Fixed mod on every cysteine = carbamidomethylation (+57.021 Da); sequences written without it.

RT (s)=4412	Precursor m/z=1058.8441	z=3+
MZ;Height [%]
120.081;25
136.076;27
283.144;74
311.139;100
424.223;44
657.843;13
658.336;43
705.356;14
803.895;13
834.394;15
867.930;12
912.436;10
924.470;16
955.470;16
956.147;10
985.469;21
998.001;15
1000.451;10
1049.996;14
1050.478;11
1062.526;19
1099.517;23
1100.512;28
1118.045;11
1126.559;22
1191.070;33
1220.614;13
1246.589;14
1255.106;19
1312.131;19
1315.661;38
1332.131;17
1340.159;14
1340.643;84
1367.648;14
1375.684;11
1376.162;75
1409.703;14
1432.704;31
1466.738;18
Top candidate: FYLAGNQEQEFLQYQPQKQQ[Deamidated]GGTQSQK - fairly confident; FYLAGNQEQEFLQYQPQKQ[Deamidated]QGGTQSQK - doubtful
PTMs: deamidation on Q20
Chemical formula: C140H208N38O47
Mass error: +1.6 ppm
Explained intensity: 79%
Bond coverage: 15 of 26
Measured neutral mass: 3173.510 Da
Peak assignments under the best match: 120.081 (immonium F); 136.076 (immonium Y); 283.144 (a2); 311.139 (b2); 424.223 (b3); 658.336 (y12^2); 705.356 (y7); 803.895 (y14^2); 834.394 (y8); 867.930 (y15^2); 924.470 (y16^2); 955.470 (y25^3); 998.001 (y17^2); 1062.526 (y18^2); 1118.045 (y19-NH3^2); 1126.559 (y19^2); 1191.070 (y20^2); 1246.589 (y21-NH3^2); 1255.106 (y21^2); 1312.131 (y22^2); 1315.661 (y12); 1332.131 (y23-NH3^2); 1340.643 (y23^2); 1367.648 (y24-NH3^2); 1376.162 (y24^2); 1432.704 (y25^2)

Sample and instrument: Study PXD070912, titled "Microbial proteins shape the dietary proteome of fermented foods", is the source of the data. Sample conditions: material: tempeh; extract: SDS lysate, S-Trap tryptic peptides. enzyme=trypsin. Spectra were acquired by HCD fragmentation; the instrument was Orbitrap Exploris 480.